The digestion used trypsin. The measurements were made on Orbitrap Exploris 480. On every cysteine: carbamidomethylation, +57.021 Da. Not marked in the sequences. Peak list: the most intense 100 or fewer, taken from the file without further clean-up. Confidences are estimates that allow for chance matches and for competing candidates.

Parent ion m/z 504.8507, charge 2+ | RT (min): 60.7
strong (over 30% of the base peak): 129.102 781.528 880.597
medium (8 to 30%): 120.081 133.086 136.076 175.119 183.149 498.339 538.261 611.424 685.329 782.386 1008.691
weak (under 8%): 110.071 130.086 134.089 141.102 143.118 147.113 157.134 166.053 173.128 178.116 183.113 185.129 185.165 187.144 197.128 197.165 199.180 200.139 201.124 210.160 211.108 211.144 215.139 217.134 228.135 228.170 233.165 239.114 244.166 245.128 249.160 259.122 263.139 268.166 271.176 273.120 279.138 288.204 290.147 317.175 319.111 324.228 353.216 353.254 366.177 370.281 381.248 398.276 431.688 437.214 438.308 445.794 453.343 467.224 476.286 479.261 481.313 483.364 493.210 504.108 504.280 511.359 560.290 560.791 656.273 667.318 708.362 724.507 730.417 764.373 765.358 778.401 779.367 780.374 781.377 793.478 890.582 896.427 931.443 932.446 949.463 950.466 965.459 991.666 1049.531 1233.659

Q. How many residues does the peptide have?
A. 9 residues in total.

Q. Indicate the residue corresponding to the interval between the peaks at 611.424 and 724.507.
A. The gap is 113.083, which matches leucine or isoleucine (L/I), residue mass 113.084.

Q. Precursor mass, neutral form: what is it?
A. Subtract 1.00728 from the m/z and multiply the result by 2: 1007.687 Da.

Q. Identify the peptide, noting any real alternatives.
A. KVGLIPILR - 99%

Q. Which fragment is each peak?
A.
175.119,y1
210.160,b2-H2O
211.144,b2-NH3
228.170,b2
268.166,b3-NH3
271.176,y2-NH3
288.204,y2
324.228,int. LIP
370.281,a4
381.248,b4-NH3
398.276,b4
481.313,y4-NH3
483.364,a5
498.339,y4
511.359,b5
611.424,y5
724.507,y6
781.528,y7
880.597,y8
1008.691,precursor
Likely also present: HIDLISCGLPYPK (3+, m/z 504.93): y1 147.113, y2 244.166, b3 366.177, b4 479.261, y4 504.280, b8 896.427